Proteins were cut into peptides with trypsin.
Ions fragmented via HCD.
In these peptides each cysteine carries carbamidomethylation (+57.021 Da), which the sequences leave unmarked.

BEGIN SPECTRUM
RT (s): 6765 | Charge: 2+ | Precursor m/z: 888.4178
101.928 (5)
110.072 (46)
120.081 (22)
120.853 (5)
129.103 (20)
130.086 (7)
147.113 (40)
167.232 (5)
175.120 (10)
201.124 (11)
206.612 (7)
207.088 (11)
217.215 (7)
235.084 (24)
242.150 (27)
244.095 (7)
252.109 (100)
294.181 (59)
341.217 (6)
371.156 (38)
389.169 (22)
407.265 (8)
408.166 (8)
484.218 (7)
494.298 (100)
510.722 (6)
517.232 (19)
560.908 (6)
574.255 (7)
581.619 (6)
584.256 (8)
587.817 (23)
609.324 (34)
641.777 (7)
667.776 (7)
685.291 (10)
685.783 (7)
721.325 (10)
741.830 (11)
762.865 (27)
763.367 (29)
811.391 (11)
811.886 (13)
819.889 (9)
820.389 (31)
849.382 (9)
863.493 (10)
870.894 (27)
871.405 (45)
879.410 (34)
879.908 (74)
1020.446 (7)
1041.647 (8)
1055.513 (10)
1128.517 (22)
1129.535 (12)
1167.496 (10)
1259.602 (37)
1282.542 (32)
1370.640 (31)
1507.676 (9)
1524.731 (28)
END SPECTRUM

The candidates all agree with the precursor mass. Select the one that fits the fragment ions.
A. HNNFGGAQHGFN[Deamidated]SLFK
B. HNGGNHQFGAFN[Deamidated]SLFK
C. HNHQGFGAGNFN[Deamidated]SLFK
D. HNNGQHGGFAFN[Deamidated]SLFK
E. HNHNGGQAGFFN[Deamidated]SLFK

Answer: C

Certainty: 0.99
Matched peaks:
* 494.298 = y4
* 252.109 = b2
* 879.908 = precursor-NH3 2+
* 294.181 = y2
* 110.072 = immonium H
* 147.113 = y1
* 371.156 = b3-H2O
* 1259.602 = y12
* 609.324 = y5
* 879.410 = precursor-H2O 2+
* 1282.542 = b12
* 1370.640 = y13-NH3
* 763.367 = y14 2+ M+1
* 1524.731 = y14
* 762.865 = y14 2+
* 235.084 = b2-NH3
* 389.169 = b3
* 120.081 = immonium F
* 129.103 = y1-H2O
* 517.232 = b4
* 201.124 = internal-SL
* 741.830 = b14 2+
* 685.291 = b13 2+
* 721.325 = b6
* 1055.513 = y10
* 1167.496 = b11
* 1507.676 = y14-NH3
* 819.889 = y15 2+
* 849.382 = b8
* 407.265 = y3
* 584.256 = b11 2+
* 130.086 = y1-NH3
* 641.777 = b12 2+
* 574.255 = b5
* 1020.446 = b10
* 510.722 = b10 2+